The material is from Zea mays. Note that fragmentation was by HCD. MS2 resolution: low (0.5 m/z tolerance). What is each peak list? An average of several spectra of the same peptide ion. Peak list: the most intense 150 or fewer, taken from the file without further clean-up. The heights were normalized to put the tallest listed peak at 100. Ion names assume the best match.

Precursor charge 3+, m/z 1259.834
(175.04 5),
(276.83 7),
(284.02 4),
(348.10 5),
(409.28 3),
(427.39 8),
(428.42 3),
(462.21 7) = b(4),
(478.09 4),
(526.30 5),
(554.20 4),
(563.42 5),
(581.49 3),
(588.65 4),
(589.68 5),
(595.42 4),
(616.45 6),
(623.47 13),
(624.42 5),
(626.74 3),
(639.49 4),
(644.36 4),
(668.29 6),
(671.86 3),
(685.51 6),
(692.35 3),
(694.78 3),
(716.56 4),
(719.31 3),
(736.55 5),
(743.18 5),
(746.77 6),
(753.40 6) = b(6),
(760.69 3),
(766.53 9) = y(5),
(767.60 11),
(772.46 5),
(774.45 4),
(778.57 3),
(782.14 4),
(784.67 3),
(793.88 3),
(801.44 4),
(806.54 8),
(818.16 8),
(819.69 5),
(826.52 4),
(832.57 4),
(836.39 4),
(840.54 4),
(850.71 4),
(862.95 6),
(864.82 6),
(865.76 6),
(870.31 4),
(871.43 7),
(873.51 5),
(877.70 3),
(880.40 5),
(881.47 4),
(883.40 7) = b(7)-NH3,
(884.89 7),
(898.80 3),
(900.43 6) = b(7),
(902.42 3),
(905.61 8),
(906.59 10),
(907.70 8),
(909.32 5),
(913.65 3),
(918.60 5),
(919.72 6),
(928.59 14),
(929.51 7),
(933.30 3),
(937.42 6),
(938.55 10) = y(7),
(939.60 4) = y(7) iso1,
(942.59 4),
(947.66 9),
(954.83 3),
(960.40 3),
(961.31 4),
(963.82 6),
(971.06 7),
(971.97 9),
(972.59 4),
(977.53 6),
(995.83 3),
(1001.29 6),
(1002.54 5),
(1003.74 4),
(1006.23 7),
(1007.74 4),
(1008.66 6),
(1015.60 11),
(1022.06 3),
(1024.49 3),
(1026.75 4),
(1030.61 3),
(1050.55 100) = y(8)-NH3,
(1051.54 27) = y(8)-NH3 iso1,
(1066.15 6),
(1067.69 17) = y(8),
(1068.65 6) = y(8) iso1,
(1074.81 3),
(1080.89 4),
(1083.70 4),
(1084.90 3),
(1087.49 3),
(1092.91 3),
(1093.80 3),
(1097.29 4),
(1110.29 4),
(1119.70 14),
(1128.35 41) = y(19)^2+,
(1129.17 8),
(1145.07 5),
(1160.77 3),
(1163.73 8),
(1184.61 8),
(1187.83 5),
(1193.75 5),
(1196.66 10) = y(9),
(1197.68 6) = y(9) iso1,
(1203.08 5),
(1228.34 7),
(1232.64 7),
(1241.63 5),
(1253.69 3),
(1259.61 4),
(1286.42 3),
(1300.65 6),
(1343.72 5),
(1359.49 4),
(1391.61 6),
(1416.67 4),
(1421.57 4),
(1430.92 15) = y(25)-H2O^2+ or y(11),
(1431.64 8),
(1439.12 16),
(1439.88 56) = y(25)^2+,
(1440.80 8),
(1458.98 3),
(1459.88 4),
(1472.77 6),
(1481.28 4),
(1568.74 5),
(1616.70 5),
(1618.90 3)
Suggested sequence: M(+15.99)EANYQM(+15.99)PPNN(+0.98)AEPEGPEEGEAYEEGDYQYHR
Assignment confidence: 55%
Competing matches: M(+15.99)EANYQM(+15.99)PPN(+0.98)NAEPEGPEEGEAYEEGDYQYHR 40%
These differ only in where the modification sits.